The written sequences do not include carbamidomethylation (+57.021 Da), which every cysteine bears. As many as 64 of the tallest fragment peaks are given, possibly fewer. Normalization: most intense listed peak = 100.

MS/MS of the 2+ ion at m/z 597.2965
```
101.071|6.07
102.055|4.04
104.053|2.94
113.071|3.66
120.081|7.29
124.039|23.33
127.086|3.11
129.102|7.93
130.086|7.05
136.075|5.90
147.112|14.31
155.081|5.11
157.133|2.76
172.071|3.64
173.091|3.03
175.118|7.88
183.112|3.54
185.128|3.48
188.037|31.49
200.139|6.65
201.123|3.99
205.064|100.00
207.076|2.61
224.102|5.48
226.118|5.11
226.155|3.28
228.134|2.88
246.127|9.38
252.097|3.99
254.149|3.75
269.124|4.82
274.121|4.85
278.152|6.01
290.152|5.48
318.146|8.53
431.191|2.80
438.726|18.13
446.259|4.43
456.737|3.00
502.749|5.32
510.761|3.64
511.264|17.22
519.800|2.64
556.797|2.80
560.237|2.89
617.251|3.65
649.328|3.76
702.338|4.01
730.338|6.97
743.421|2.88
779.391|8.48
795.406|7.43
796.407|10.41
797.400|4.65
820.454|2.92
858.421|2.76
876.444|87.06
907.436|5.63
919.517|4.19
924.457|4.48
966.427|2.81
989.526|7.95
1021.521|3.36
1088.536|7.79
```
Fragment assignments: 102.055 = imm. E; 104.053 = imm. M; 120.081 = imm. F; 127.086 = internal PG-CO; 129.102 = y1-H2O; 130.086 = y1-NH3; 147.112 = y1; 155.081 = internal PG; 205.064 = b2; 254.149 = b3-CH4SO; 290.152 = a3; 318.146 = b3; 431.191 = internal PGFE; 438.726 = y8++; 446.259 = y4; 560.237 = internal PGFEE; 617.251 = internal PGFEEG; 779.391 = y7; 876.444 = y8; 989.526 = y9
Likeliest peptide: GM[Oxidation]IPGFEEGIK [near certain, 99%]
Modified residues: oxidation on M2 | Molecular formula: C53H84N12O17S | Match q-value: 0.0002 | Protein: peptidylprolyl isomerase (AXG93_3678s1060, A0A176W7Y0)

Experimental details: The material is from Marchantia polymorpha. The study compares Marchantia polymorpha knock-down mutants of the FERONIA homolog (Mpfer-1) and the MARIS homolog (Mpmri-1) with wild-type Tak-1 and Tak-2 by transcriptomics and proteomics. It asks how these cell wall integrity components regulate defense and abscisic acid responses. Sample conditions: run type: fraction series; material: thallus with rhizoids; pooled conditions: Tak-1, Tak-2, Mpfer-1, Mpmri-1; extract: strong cation exchange fractionation; fraction: SCX fraction 6. Digestion protease: trypsin. The spectra come from Q Exactive Plus, and fragmentation was by HCD.